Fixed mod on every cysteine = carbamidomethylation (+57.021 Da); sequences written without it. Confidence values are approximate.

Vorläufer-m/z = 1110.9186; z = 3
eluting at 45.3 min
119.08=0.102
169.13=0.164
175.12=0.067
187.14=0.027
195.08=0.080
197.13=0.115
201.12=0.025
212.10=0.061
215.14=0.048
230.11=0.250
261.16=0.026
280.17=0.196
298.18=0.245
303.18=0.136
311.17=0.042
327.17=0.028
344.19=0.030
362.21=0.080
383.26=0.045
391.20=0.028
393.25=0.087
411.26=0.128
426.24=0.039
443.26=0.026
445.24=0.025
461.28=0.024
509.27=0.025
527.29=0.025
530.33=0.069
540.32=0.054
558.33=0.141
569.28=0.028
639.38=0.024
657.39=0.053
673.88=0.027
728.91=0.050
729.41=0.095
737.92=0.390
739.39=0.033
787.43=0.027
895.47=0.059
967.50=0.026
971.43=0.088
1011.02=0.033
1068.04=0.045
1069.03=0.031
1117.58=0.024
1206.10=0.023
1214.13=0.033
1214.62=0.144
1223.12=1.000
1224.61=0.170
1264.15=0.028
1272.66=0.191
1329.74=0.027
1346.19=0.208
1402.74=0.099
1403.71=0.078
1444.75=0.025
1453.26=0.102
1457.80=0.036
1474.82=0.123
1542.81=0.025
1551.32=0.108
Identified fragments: 175.12 (y1 +R) | 303.18 (y2 +Q) | 569.28 (y4 +HE) | 739.39 (y6 +GI) | 895.47 (y8 +GV) | 673.88 (y12++) | 1474.82 (y13 +Q) | 737.92 (y13++) | 967.50 (y17++) | 1011.02 (y18++ +S) | 1068.04 (y19++ +N) | 1117.58 (y20++ +V) | 1223.12 (y22++ +PN) | 1272.66 (y23++ +V) | 1346.19 (y24++ +F) | 1402.74 (y25++ +L) | 1453.26 (y26++ +T) | 1551.32 (y28++ +PV) | 230.11 (b2 +TQ) | 327.17 (b3 +P) | 426.24 (b4 +V) | 787.43 (b7 +TLF) | 1329.74 (y12-NH3) | 1457.80 (y13-NH3) | 728.91 (y13-H2O++) | 729.41 (y13-NH3++) | 1214.13 (y22-H2O++) | 1214.62 (y22-NH3++) | 1264.15 (y23-NH3++) | 1444.75 (y26-NH3++) | 1542.81 (y28-NH3++) | 212.10 (b2-H2O) | 509.27 (b5-H2O) | 169.13 (int(PV-CO)) | 187.14 (int(TL-CO)) | 197.13 (int(PV)) | 201.12 (int(VT)) | 215.14 (int(TL)) | 261.16 (int(LF)) | 280.17 (int(PVT-H2O)) | 298.18 (int(PVT)) | 311.17 (int(VPN)) | 344.19 (int(FVP)) | 362.21 (int(TLF)) | 411.26 (int(PVTL)) | 461.28 (int(VTLF)) | 558.33 (int(PVTLF)) | 657.39 (int(PVTLFV))
Rank 1: TQPVTLFVPNVNSALCDQPVVRGVGIHEQR
Probability: 99%
Runners-up: -
Modified residues: only the fixed ones; Elemental formula: C145H236N44O44S; Calculated monoisotopic mass: 3329.7303 Da; Measured neutral mass: 3329.734 Da

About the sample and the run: Fragmentation by HCD. The sample consists of synthetic peptides.